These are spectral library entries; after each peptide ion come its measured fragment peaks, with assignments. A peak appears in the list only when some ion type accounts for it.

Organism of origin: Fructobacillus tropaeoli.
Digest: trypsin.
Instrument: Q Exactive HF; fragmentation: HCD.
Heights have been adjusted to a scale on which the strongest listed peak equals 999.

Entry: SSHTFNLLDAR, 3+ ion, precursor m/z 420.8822
60.045 29 a1
74.060 22 imm(T)
86.097 999 imm(L/I)
87.055 40 imm(N)
110.072 67 imm(H)
120.081 162 imm(F)
158.092 61 y1-NH3
175.119 129 y1
229.129 24 y2-NH3
239.113 17 internal HT
246.156 473 y2
312.128 32 b3
361.182 317 y3
395.166 18 b4-H2O
413.177 46 b4
474.267 117 y4
542.235 23 b5-H2O
560.245 19 b5
587.352 20 y5
656.282 18 b6-H2O
674.286 42 b6
Posterior probability: 99%

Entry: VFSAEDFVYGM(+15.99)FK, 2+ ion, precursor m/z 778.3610
72.081 999 imm(V)
84.045 77 imm(E-H2O)
84.081 81 imm(K-NH3)
88.040 33 imm(D)
102.055 72 imm(E)
104.053 77 imm(M)
120.081 917 imm(F)
129.102 169 y1-H2O
130.086 60 y1-NH3
131.082 53 internal SA-CO
136.076 161 imm(Y)
147.113 103 y1
159.076 125 internal SA
173.091 40 internal AE-CO
201.087 35 internal AE
207.113 49 internal FS-CO
219.149 770 a2
235.107 66 internal FS
245.075 42 internal ED
247.144 340 b2
294.182 64 y2
316.165 124 b3-H2O
334.175 91 b3
362.173 42 internal DFV
368.126 44 internal YGM(+15.99)
387.199 45 b4-H2O
434.239 99 y4-CH4SO
435.188 33 internal FSAE
441.215 42 y3
498.238 145 y4
597.304 112 y5-CH4SO
661.299 135 y5
Posterior probability: 99%